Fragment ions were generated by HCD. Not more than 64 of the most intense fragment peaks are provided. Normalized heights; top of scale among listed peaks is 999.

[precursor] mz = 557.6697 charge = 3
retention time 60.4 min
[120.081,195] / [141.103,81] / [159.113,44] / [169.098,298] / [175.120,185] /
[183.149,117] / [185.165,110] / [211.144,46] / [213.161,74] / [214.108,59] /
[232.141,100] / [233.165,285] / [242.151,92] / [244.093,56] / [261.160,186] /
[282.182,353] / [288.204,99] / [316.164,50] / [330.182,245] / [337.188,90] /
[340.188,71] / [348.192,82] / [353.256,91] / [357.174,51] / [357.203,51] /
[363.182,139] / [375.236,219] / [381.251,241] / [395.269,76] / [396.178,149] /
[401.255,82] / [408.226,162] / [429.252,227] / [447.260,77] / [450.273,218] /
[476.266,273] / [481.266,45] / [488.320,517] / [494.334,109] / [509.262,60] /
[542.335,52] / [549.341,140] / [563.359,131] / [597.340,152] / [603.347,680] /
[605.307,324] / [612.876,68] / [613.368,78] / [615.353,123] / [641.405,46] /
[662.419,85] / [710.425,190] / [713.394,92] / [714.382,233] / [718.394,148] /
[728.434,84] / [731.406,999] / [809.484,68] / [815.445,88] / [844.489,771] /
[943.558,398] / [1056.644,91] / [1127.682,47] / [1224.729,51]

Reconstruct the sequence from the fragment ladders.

Given a precursor m/z of 557.6697 and a charge of 3+, the neutral mass equals 1669.987 Da.

We read the y series from the C-terminus, starting from water plus a proton (19.018):
y1 175.120: +156.102 = R
y2 288.204: +113.084 = L/I
y3 375.236: +87.032 = S
y4 488.320: +113.084 = L/I
y5 603.347: +115.027 = D
y6 731.406: +128.059 = Q
y7 844.489: +113.083 = L/I
y8 943.558: +99.069 = V
y9 1056.644: +113.086 = L/I
y10 1127.682: +71.038 = A
y11 1224.729: +97.047 = P
From the last y ion to the intact peptide (MH+): 446.27 = an unassigned stretch

b-ion series, N-terminus onward, starting at 1.007 (a proton):
b2 261.160: +260.153 = maybe F + L/I; order not shown
b3 348.192: +87.032 = S
b4 447.260: +99.068 = V
b6 615.353: +168.093 = maybe A + P; order not shown
b7 728.434: +113.081 = L/I

What the steps support is [260.153]SVPALVLQDLSLR; they leave the rest open. L stands for leucine or isoleucine, which have the same mass.

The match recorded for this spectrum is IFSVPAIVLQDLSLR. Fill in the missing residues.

260.153 = IF (calculated 260.152)
Peptide mass: 1669.977 Da (calculated).

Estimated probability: 0.99
Fragment annotation:
- 120.081: immonium F
- 141.103: int PA-CO
- 169.098: int PA
- 175.120: y(1)+
- 185.165: int IV-CO
- 213.161: int IV
- 233.165: a(2)+
- 242.151: int LQ
- 244.093: int QD
- 261.160: b(2)+
- 282.182: int PAI
- 288.204: y(2)+
- 330.182: b(3)-H2O+
- 348.192: b(3)+
- 357.203: y(6)-H2O++
- 375.236: y(3)+
- 381.251: int VPAI
- 429.252: b(4)-H2O+
- 447.260: b(4)+
- 488.320: y(4)+
- 494.334: int PAIVL
- 597.340: b(6)-H2O+
- 603.347: y(5)+
- 612.876: y(11)++
- 615.353: b(6)+
- 710.425: b(7)-H2O+
- 713.394: y(6)-H2O+
- 714.382: y(6)-NH3+
- 728.434: b(7)+
- 731.406: y(6)+
- 844.489: y(7)+
- 943.558: y(8)+
- 1056.644: y(9)+
- 1127.682: y(10)+
- 1224.729: y(11)+